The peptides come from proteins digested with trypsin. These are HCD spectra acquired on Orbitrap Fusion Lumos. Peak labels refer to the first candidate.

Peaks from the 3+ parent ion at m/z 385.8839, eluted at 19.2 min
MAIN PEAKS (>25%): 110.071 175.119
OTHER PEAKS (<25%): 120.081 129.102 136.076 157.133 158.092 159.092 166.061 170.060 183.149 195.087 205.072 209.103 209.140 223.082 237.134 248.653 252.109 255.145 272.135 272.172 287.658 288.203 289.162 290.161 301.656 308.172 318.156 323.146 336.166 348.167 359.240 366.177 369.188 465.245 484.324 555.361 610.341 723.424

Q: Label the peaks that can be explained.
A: 110.071 imm H; 158.092 y1-17; 166.061 b1; 175.119 y1; 195.087 a2; 205.072 b2-18; 209.103 HA internal; 223.082 b2; 248.653 y4^2; 252.109 GGH internal; 288.203 y2; 308.172 a3; 318.156 b3-18; 323.146 GGHA internal; 336.166 b3; 359.240 y3; 610.341 y6; 723.424 y7

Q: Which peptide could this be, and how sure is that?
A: (+27.99)-HGLPLGGHAIR
P(correct): 0.85

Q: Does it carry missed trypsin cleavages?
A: Missed cleavages: none.

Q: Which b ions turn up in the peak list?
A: b1, b2 and b3.

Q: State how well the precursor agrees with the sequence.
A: The calculated m/z equals 385.8842; accordingly, the error equals -0.9 ppm.